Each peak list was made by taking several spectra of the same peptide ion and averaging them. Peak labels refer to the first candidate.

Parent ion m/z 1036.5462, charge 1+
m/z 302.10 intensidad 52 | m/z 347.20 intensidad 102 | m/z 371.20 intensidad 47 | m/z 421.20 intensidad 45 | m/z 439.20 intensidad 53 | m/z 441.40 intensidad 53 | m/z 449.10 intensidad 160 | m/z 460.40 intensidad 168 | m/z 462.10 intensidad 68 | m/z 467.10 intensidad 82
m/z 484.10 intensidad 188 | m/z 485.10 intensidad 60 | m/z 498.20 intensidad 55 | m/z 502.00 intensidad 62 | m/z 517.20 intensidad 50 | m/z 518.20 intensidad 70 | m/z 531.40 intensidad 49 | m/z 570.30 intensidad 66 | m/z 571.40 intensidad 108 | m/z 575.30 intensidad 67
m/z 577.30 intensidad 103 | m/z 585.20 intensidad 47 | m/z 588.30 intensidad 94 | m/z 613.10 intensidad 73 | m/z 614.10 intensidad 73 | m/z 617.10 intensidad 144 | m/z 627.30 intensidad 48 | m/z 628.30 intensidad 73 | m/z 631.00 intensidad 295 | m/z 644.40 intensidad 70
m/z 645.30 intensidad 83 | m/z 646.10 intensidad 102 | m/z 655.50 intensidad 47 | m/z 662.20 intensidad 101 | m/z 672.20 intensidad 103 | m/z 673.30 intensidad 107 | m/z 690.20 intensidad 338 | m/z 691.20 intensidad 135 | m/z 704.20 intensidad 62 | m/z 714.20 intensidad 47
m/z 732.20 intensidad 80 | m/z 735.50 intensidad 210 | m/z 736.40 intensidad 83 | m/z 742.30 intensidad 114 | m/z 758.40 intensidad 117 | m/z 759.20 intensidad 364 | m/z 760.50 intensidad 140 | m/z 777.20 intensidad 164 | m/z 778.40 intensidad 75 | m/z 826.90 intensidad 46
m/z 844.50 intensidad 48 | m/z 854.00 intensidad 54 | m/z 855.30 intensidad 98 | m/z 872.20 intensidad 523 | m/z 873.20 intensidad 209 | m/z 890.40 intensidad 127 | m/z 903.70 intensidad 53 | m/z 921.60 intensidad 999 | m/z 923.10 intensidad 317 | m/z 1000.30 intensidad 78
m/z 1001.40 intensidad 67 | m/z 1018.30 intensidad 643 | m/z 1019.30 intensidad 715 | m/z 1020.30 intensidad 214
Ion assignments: y3+ 347.20, y4+ 460.40, y5+ 588.30, y6+ 735.50, y7+ 921.60, b3+ 449.10, b4+ 577.30, b5+ 690.20, b6+ 777.20, b7+ 890.40, y5-NH3+ 571.40, b5-H2O+ 672.20, b6-H2O+ 759.20, b7-H2O+ 872.20, a3+ 421.20, a5+ 662.20, p-H2O+ 1018.30, b5+ isotope 691.20, y6+ isotope 736.40, b7-H2O+ isotope 873.20
Likeliest peptide: DWFQLSLK (99%)
Modified residues: none | Monoisotopic mass: 1035.5389 Da | From protein: Aminopeptidase N (pepN, P04825) | Location: 312-319 | Organism: Escherichia coli | Order taken from the database: none

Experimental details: Organism of origin: Escherichia coli. Dissociation method: CID. Fragment m/z values are accurate only to about 0.5.